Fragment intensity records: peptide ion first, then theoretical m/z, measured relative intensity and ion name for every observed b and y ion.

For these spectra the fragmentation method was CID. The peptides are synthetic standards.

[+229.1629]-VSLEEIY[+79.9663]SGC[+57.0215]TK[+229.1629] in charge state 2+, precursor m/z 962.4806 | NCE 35
329.239 (32.01) (b1+)
376.276 (27.00) (y1+)
416.271 (30.00) (b2+)
477.323 (18.01) (y2+)
512.722 (2.00) (y6++)
529.355 (32.01) (b3+)
569.264 (2.00) (y7++)
637.354 (17.00) (y3+)
658.397 (81.01) (b4+)
694.376 (32.01) (y4+)
781.408 (60.99) (y5+)
787.440 (100.00) (b5+)
798.365 (1.00) (y11++)
900.524 (74.02) (b6+)
1024.437 (68.99) (y6+)
1137.521 (52.00) (y7+)
1143.554 (35.01) (b7+)
1230.586 (16.00) (b8+)
1266.564 (5.00) (y8+)
1287.607 (14.00) (b9+)
1395.606 (11.00) (y9+)
1447.638 (13.00) (b10+)
1508.691 (14.00) (y10+)
1548.685 (6.00) (b11+)
1595.723 (52.98) (y11+)

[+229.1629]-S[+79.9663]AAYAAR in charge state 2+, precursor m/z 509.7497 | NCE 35
175.119 (72.02) (y1+)
246.156 (16.00) (y2+)
276.150 (6.00) (y5++)
311.669 (4.00) (y6++)
317.193 (50.00) (y3+)
397.169 (50.98) (b1+)
468.206 (26.00) (b2+)
480.257 (100.00) (y4+)
539.243 (56.98) (b3+)
551.294 (32.01) (y5+)
622.331 (95.02) (y6+)
702.306 (43.99) (b4+)
773.343 (39.99) (b5+)
844.380 (75.98) (b6+)

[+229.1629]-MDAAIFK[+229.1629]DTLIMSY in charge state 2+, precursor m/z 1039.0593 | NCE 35
361.211 (2.00) (b1+)
400.154 (3.00) (y3+)
476.238 (23.00) (b2+)
547.275 (7.00) (b3+)
618.312 (21.00) (b4+)
626.322 (2.00) (y5+)
675.878 (72.02) (b8++)
726.402 (33.01) (b9++)
727.370 (2.00) (y6+)
730.407 (1.00) (y10++)
731.396 (13.00) (b5+)
765.926 (2.00) (y11++)
782.944 (100.00) (b10++)
801.444 (2.00) (y12++)
839.486 (96.00) (b11++)
842.396 (2.00) (y7+)
858.958 (3.00) (y13++)
878.464 (8.00) (b6+)
905.006 (83.98) (b12++)
948.522 (58.01) (b13++)
1199.654 (6.00) (y8+)
1235.722 (4.00) (b7+)
1346.723 (12.00) (y9+)
1350.749 (5.00) (b8+)
1459.807 (4.00) (y10+)
1530.844 (3.00) (y11+)
1564.881 (3.00) (b10+)
1601.881 (10.00) (y12+)
1677.965 (2.00) (b11+)
1716.908 (2.00) (y13+)

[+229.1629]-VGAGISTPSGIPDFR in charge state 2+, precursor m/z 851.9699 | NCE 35
322.187 (79.98) (y2+)
329.239 (7.00) (b1+)
386.260 (4.00) (b2+)
457.297 (7.00) (b3+)
514.319 (10.00) (b4+)
534.267 (12.00) (y4+)
627.403 (16.00) (b5+)
704.373 (2.00) (y6+)
714.435 (9.00) (b6+)
815.482 (18.01) (b7+)
888.457 (18.01) (y8+)
989.505 (6.00) (y9+)
999.567 (3.00) (b9+)
1056.589 (7.00) (b10+)
1076.537 (20.00) (y10+)
1169.673 (36.01) (b11+)
1189.621 (4.00) (y11+)
1246.643 (10.00) (y12+)
1317.680 (3.00) (y13+)
1374.701 (18.99) (y14+)
1381.752 (100.00) (b13+)
1528.821 (4.00) (b14+)

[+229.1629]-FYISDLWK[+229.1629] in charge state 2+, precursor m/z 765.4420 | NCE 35
376.276 (27.00) (y1+)
377.239 (24.00) (b1+)
540.302 (36.01) (b2+)
562.355 (29.00) (y2+)
653.386 (31.01) (b3+)
675.439 (97.02) (y3+)
740.418 (11.00) (b4+)
790.466 (11.00) (y4+)
855.445 (100.00) (b5+)
877.498 (41.99) (y5+)
968.529 (24.00) (b6+)
990.582 (25.00) (y6+)
1153.646 (31.01) (y7+)
1154.608 (26.00) (b7+)

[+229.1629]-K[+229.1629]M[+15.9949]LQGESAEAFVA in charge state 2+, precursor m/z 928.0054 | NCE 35
581.339 (4.00) (b6++)
587.428 (1.00) (b1+)
624.855 (2.00) (b7++)
660.373 (5.00) (b8++)
724.895 (28.00) (b9++)
760.413 (58.98) (b10++)
833.947 (100.00) (b11++)
847.548 (1.00) (b3+)
883.482 (79.98) (b12++)
975.606 (2.00) (b4+)
1161.670 (2.00) (b6+)
1319.739 (1.00) (b8+)
1519.819 (1.00) (b10+)

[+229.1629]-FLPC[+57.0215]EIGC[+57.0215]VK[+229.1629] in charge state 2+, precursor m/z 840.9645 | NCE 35
376.276 (15.00) (y1+)
377.239 (37.99) (b1+)
475.344 (4.00) (y2+)
490.323 (52.00) (b2+)
547.780 (2.00) (y7++)
587.375 (1.00) (b3+)
596.307 (5.00) (y8++)
635.375 (5.00) (y3+)
652.849 (6.00) (y9++)
692.396 (21.00) (y4+)
747.406 (3.00) (b4+)
805.480 (15.00) (y5+)
876.449 (13.00) (b5+)
934.523 (5.00) (y6+)
989.533 (10.00) (b6+)
1046.554 (2.00) (b7+)
1094.554 (4.00) (y7+)
1191.606 (100.00) (y8+)
1206.585 (4.00) (b8+)
1304.690 (17.00) (y9+)
1305.653 (14.00) (b9+)

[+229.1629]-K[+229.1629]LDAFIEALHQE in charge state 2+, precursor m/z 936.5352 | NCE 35
413.178 (22.00) (y3+)
526.262 (5.00) (y4+)
529.269 (3.00) (y9++)
573.868 (12.00) (b6++)
586.783 (2.00) (y10++)
587.428 (10.00) (b1+)
597.299 (9.00) (y5+)
638.389 (43.99) (b7++)
673.908 (100.00) (b8++)
700.512 (5.00) (b2+)
726.342 (10.00) (y6+)
730.450 (52.98) (b9++)
798.979 (42.99) (b10++)
815.539 (58.01) (b3+)
839.426 (6.00) (y7+)
863.009 (75.98) (b11++)
886.576 (15.00) (b4+)
986.494 (3.00) (y8+)
1033.645 (15.00) (b5+)
1057.531 (25.00) (y9+)
1146.729 (21.00) (b6+)
1172.558 (3.00) (y10+)
1275.771 (33.01) (b7+)
1285.642 (3.00) (y11+)
1346.808 (35.01) (b8+)
1459.892 (79.00) (b9+)
1596.951 (4.00) (b10+)

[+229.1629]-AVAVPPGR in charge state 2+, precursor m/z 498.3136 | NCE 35
175.119 (14.00) (y1+)
232.140 (2.00) (y2+)
301.207 (25.00) (b1+)
329.193 (9.00) (y3+)
400.276 (23.00) (b2+)
426.246 (40.99) (y4+)
471.313 (66.02) (b3+)
525.314 (14.00) (y5+)
570.381 (100.00) (b4+)
596.352 (31.01) (y6+)
667.434 (11.00) (b5+)
695.420 (36.01) (y7+)
764.487 (1.00) (b6+)
821.508 (9.00) (b7+)